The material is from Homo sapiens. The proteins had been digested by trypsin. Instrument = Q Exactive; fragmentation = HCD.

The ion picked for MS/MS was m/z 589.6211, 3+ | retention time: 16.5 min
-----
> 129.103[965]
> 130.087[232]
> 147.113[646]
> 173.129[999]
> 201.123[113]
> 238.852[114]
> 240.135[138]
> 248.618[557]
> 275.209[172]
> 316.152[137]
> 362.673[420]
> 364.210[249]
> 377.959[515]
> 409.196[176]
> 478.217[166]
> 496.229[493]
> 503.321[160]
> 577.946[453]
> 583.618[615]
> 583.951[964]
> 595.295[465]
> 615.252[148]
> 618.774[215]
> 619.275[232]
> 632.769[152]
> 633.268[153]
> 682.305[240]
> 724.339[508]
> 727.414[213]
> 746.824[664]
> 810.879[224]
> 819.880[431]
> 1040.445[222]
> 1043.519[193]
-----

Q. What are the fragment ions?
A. y(1) (147.113); y(2) (275.209); y(4) (503.321); y(6) (727.414); y(6)++ (364.210); y(9) (1043.519); b(3) (409.196); b(4) (496.229); b(4)++ (248.618); b(5) (595.295); b(6) (724.339); b(6)++ (362.673); b(9) (1040.445); b(11)++ (632.769); b(12)++ (682.305); b(13)++ (746.824); b(14)++ (810.879); y(1)-H2O (129.103); y(1)-NH3 (130.087); b(4)-H2O (478.217); parent-H2O+++ (583.618); parent-NH3+++ (583.951); int. SVE (316.152); b(11)++ isotope (633.268)

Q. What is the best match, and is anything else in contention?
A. RHDSVENSDSHVEKK
How sure: near certain

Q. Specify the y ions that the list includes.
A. y1, y2, y4, y6 and y9.

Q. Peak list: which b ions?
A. b3, b4, b5, b6, b9, b11, b12, b13 and b14.